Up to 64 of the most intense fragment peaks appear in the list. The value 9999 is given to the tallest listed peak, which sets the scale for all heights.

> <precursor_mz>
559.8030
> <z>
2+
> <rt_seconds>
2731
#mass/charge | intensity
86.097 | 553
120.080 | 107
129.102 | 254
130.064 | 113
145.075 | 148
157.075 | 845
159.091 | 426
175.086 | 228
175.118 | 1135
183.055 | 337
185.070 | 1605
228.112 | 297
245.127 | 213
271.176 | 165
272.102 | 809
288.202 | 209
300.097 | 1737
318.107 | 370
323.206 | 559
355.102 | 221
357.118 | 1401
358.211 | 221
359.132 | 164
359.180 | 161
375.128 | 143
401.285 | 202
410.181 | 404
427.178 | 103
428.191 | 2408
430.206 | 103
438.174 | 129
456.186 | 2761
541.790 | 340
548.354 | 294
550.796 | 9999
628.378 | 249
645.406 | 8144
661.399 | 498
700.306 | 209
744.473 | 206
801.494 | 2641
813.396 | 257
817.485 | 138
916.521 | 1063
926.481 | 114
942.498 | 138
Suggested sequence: W(ox)DGVPFILR (0.90)
Molecular formula: C54H79N13O13 | Precursor error: -0.5 ppm | Explained intensity: 78% | From protein: Glucose-6-phosphate 1-dehydrogenase (G6PD, P11413) | Residues: 349-357 | Taxon: Homo sapiens | Measured neutral mass: 1117.591 Da | Order not shown by the fragments: none
Labelled peaks: 86.097 is immonium L/I, 120.080 is immonium F, 159.091 is immonium W, 175.086 is a1, 175.118 is y1, 245.127 is internal-PF, 271.176 is y2-NH3, 288.202 is y2, 300.097 is b2-H2O, 318.107 is b2, 323.206 is y5(2+), 357.118 is b3-H2O, 358.211 is internal-PFI, 375.128 is b3, 401.285 is y3, 456.186 is b4-H2O, 548.354 is y4, 550.796 is precursor-H2O(2+), 628.378 is y5-NH3, 645.406 is y5, 700.306 is b6-H2O, 744.473 is y6, 801.494 is y7, 813.396 is b7-H2O, 916.521 is y8, 926.481 is b8-H2O

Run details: This one is from Homo sapiens. Proteins were proteolysed with trypsin. Instrument: Q Exactive (fragmentation by HCD).